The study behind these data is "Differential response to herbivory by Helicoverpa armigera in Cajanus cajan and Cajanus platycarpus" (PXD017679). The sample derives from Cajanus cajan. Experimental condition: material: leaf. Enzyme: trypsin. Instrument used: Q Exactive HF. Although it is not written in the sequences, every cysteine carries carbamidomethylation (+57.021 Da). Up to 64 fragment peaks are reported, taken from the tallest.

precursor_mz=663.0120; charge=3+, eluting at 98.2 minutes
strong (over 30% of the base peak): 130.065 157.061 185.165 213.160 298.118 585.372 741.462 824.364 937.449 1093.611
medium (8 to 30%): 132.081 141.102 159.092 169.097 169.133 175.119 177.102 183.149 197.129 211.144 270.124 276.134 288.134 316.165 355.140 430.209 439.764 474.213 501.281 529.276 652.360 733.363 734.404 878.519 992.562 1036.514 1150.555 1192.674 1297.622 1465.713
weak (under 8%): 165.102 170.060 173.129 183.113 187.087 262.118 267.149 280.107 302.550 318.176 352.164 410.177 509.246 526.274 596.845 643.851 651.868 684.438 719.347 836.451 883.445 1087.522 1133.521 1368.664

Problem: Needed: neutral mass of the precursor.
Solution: Computed: 1986.014 Da. Method: (m/z − 1.00728) × 3.

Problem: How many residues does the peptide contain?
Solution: Residues: 17.

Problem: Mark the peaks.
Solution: y1 +R 175.119; y5 585.372; y6 +V 684.438; y7 +G 741.462; y8 +H 878.519; y8^2 439.764; y9 +N 992.562; y10 +T 1093.611; y11 +V 1192.674; y11^2 596.845; y13^2 +FQ 734.404; y15^2 +GF 836.451; y12-H2O^2 651.868; y12-NH3^2 652.360; b2-H2O 298.118; b3-H2O 355.140; a2 288.134; GFF internal 352.164; TNHG internal 410.177; imm(W) 159.092

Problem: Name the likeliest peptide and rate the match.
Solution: EWGFFQVTNHGVPLSLR (confident)

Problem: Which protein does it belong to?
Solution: Gibberellin 20 oxidase 1 (KK1_028423, A0A151S4Z5), residues 58 to 74; the same sequence is also encoded elsewhere (other genes: 2).

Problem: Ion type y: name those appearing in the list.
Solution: y1, y5, y6, y7, y8, y9, y10, y11, y13 and y15.

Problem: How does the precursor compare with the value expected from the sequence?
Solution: Calculation gives m/z 663.0110, hence an error of +1.5 ppm.

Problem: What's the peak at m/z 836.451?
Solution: The peak at m/z 836.451 belongs to y15^2, i.e. the last 15 residues (GFFQVTNHGVPLSLR), charge 2+.